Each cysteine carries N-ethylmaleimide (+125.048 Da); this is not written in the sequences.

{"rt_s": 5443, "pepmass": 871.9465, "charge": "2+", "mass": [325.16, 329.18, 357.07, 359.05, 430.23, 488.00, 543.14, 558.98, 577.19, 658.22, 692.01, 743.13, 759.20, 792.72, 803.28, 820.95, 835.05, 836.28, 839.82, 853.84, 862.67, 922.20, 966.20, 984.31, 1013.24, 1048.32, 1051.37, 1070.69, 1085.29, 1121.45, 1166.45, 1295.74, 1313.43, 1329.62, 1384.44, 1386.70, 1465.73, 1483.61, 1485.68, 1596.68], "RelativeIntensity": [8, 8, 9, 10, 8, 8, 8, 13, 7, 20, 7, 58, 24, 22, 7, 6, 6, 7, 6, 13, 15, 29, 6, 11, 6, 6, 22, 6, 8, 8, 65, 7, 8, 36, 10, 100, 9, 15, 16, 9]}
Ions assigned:
m/z 1386.70: y12
m/z 1166.45: y10
m/z 743.13: y13++
m/z 1329.62: y11
m/z 922.20: y8
m/z 759.20: y7
m/z 1051.37: y9
m/z 792.72: y14++
m/z 658.22: y6
m/z 1485.68: y13
m/z 1483.61: b14
m/z 862.67: precursor-H2O++
m/z 558.98: b6-H2O
m/z 984.31: b9
m/z 359.05: y3
m/z 1384.44: b13
m/z 1465.73: b14-H2O
m/z 1596.68: b15
m/z 357.07: b4
m/z 543.14: y5
m/z 1313.43: b12
m/z 1085.29: b10
m/z 430.23: y4
m/z 329.18: a4
m/z 692.01: b7
m/z 803.28: b8-H2O
m/z 577.19: b6
m/z 836.28: y15++
m/z 966.20: b9-H2O
Leading candidate: ASVVGYDEYTDLAVLK (0.99)
Modified residues: none | Intensity explained: 88% | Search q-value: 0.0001 | Order not shown by the fragments: none

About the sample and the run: Peptides were generated by digestion with trypsin. Fragmentation: CID; instrument: Orbitrap Fusion Lumos. Fragment tolerance: 0.5 m/z.